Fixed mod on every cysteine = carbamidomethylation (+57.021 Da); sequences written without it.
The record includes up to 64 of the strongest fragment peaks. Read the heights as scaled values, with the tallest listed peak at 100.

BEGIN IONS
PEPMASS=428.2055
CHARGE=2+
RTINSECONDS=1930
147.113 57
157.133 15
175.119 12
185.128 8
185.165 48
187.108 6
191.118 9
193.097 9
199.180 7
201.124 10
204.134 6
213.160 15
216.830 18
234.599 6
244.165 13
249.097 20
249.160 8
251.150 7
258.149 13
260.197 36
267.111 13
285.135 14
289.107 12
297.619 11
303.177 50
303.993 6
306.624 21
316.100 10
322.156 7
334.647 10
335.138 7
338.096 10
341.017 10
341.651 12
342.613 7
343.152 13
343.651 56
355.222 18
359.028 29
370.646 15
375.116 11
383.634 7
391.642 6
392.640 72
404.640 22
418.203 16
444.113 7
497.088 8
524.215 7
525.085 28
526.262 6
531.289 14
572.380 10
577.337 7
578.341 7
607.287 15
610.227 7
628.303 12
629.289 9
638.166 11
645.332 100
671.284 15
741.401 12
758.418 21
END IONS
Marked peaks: a2 157.133 | y1 175.119 | b2 185.128 | y2 322.156 | y4 524.215 | y5-CH4SO 607.287 | y5 671.284
Best hit: LAFSDM(+15.99)R
Estimated probability: 90%
Mods: oxidation on M6; Formula: C36H58N10O12S; Monoisotopic mass: 854.3956 Da; Cleavages seen: 4 of 6; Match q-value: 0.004; Neutral mass: 854.396 Da; Order not shown by the fragments: L1-A2, S4-D5

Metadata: Source species: Bos taurus. Sample conditions: material: testes parenchyma. The protease here was trypsin. Spectra were acquired by HCD fragmentation; the instrument was Q Exactive.